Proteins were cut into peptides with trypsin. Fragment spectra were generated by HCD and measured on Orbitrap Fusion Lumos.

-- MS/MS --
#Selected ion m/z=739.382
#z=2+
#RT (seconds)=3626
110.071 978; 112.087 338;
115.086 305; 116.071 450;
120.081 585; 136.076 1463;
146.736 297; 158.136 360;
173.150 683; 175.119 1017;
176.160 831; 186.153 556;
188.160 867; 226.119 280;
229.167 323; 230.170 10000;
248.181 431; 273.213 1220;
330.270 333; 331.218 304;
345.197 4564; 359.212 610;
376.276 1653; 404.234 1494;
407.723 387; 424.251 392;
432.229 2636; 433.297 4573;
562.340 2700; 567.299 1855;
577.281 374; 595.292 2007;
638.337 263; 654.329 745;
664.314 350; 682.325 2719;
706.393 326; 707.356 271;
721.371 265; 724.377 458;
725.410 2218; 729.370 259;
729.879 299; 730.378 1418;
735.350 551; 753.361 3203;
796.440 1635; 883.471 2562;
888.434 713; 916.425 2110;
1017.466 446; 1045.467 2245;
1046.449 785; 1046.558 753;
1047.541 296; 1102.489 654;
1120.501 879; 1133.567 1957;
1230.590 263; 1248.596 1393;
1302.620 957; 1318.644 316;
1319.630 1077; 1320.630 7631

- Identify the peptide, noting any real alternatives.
  [TMT6plex]-DSYSAYQ[Deamidated]GK[TMT6plex]
Probability correct: 0.99
Other candidates: none close

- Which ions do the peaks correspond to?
  230.170 is cleaved tag, 433.297 is y(2), 345.197 is b(1), 753.361 is b(5), 682.325 is b(4), 562.340 is y(3), 432.229 is b(2), 883.471 is y(6), 1045.467 is b(7), 725.410 is y(4), 916.425 is b(6), 595.292 is b(3), 1133.567 is y(8), 376.276 is y(1), 796.440 is y(5), 404.234 is a(2), 136.076 is Y immonium, 730.378 is p-H2O²⁺, 654.329 is a(4), 888.434 is a(6), 1102.489 is b(8), 735.350 is b(5)-H2O, 1017.466 is a(7), 577.281 is b(3)-H2O, 664.314 is b(4)-H2O

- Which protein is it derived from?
  thioredoxin-dependent peroxiredoxin (Synpcc7942_2180, Q31L59), residues 54 to 62.